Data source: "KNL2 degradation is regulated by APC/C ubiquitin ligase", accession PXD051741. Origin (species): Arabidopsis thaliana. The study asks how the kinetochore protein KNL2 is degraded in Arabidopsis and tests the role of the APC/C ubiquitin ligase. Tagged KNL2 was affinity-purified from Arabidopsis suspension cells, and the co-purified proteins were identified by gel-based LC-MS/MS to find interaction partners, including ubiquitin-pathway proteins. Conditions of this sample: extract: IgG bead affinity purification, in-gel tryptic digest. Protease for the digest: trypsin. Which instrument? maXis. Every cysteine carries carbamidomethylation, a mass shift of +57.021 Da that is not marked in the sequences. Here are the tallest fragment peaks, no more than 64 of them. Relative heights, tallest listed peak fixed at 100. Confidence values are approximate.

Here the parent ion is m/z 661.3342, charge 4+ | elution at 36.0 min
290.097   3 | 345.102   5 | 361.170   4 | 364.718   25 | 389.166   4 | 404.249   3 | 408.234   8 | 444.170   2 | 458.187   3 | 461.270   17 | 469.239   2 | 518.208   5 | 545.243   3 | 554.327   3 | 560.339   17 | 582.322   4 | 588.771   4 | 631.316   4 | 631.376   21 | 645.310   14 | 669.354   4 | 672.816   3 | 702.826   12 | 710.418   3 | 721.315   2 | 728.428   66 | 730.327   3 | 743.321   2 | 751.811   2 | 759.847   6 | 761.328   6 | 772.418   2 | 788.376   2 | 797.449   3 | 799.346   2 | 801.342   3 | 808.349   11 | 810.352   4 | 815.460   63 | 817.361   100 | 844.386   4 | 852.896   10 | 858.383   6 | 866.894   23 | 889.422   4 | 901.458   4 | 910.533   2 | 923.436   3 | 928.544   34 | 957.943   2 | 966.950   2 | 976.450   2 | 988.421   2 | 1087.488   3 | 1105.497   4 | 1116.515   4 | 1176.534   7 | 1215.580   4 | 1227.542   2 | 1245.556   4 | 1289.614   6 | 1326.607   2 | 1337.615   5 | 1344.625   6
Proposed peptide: no reliable match
Observed mass: 2641.308 Da